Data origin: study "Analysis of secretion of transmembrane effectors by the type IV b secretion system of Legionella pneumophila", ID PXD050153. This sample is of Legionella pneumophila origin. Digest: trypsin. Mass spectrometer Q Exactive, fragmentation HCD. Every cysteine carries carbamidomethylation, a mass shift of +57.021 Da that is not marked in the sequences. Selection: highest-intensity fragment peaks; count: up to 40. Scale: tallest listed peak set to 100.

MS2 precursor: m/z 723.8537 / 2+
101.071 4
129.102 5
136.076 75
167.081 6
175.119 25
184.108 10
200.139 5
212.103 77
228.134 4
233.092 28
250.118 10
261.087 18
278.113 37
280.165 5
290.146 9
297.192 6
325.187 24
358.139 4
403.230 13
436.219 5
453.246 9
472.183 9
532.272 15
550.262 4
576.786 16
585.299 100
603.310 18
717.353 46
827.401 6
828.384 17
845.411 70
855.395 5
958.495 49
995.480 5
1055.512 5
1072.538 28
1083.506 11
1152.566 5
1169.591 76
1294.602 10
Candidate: YNPNIQNAELDR
Certainty: 99%
Modifications: none; Chemical formula: C61H95N19O22; Share of listed intensity explained: 90%; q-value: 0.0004
Peak labels:
585.299 y10++
212.103 internal NP
1169.591 y10
136.076 immonium Y
845.411 y7
958.495 y8
717.353 y6
278.113 b2
1072.538 y9
175.119 y1
325.187 internal PNI
261.087 b2-NH3
603.310 y5
828.384 y7-NH3
576.786 y10-NH3++
532.272 y4
403.230 y3
250.118 a2
184.108 internal NP-CO
290.146 y2
472.183 b4-NH3
453.246 internal PNIQ
827.401 y7-H2O
1055.512 y9-NH3
200.139 internal NI-CO
1152.566 y10-NH3
101.071 immonium Q
358.139 b3-NH3
228.134 internal NI